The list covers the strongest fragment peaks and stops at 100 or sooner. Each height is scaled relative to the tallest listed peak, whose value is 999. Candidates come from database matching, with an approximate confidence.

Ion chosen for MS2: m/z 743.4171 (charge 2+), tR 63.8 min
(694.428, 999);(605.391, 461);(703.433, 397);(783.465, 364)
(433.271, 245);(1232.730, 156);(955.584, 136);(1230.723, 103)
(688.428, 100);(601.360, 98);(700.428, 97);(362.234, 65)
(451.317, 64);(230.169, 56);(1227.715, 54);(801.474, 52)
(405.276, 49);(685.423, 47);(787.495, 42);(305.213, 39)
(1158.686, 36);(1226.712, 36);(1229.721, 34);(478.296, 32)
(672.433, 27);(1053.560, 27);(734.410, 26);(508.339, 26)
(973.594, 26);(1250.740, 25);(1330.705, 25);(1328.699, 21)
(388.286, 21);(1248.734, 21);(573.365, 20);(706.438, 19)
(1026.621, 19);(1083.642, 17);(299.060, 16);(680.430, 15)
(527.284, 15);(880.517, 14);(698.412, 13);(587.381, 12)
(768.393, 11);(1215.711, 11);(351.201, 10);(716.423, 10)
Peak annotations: 451.317 is y1+ +K(+304.21); 508.339 is y2+ +G; 605.391 is y3+ +P; 1053.560 is y7+; 527.284 is y7++; 362.234 is b1+ +(+304.21)-G; 433.271 is b2+ +A; 601.360 is b4+ +PA; 700.428 is b5+ +V; 587.381 is y3-H2O+; 688.428 is y4-H3PO4+; 768.393 is y4-H2O+; 787.495 is y5-H3PO4+; 955.584 is y7-H3PO4+; 478.296 is y7-H3PO4++; 1026.621 is y8-H3PO4+; 783.465 is b6-H3PO4+; 880.517 is b7-H3PO4+; 405.276 is a2+; 573.365 is a4+; 672.433 is a5+; 694.428 is precursor-H3PO4++; 734.410 is precursor-H2O++; 305.213 is whole tag
Top candidate: (+304.21)-GAPAVT(+79.97)PGK(+304.21)
Chance of being right: 99%
Calculated monoisotopic mass: 1484.8249 Da
Intensity explained: 71%
Backbone bonds with an ion: 7 of 8
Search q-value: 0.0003
Neutral mass: 1484.820 Da
Stretches of unproven order: P3-A4

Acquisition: TMT-labelled peptides enriched for phosphopeptides (pS/pT/pY), fractionated, analysed by LC-MS with a 180 min gradient. Proteins were subjected to digestion with trypsin. How were the ions fragmented? By HCD.